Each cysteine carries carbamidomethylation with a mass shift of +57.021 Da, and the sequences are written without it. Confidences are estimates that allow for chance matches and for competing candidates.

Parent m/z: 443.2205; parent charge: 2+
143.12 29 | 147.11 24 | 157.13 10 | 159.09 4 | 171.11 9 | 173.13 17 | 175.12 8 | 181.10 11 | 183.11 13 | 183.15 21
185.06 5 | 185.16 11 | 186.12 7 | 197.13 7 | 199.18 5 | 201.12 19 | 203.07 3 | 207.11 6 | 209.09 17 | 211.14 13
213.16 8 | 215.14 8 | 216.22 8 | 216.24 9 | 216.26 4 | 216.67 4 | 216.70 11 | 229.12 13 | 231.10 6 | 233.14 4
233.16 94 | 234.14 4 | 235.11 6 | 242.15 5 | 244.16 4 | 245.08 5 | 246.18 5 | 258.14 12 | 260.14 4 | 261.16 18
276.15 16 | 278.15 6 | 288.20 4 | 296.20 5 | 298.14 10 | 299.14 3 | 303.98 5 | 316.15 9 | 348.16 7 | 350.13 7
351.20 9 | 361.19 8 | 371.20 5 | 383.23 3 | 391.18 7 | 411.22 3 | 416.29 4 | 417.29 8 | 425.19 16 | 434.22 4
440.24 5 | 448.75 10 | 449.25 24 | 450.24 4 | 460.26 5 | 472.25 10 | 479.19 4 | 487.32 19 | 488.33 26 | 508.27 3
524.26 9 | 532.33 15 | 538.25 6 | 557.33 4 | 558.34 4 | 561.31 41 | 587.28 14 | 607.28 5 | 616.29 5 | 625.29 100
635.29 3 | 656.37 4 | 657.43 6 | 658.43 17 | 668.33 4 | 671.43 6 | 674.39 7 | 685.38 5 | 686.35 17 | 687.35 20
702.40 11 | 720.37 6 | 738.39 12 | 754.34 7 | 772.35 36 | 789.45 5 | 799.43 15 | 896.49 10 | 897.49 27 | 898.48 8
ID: IFSFDEK (confidence 99%)
Mods: none
Formula: C42H60N8O13
Monoisotopic mass: 884.4280 Da
Precursor error: -1.7 ppm
Bonds covered: 6 of 6
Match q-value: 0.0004
Taxon: Bos taurus
Order not shown by the fragments: none
What each peak is: {"147.11": "y1", "276.15": "y2", "391.18": "y3", "538.25": "y4", "625.29": "y5", "772.35": "y6", "261.16": "b2", "258.14": "y2-H2O", "607.28": "y5-H2O", "754.34": "y6-H2O", "233.16": "a2", "434.22": "parent-H2O^2", "350.13": "int(SFD)"}

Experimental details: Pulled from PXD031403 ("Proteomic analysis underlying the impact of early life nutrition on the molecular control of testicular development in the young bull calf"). Sample from Bos taurus. Experimental condition: material: testes parenchyma. Peptides were generated by digestion with trypsin. Spectra were acquired by HCD fragmentation; the instrument was Q Exactive.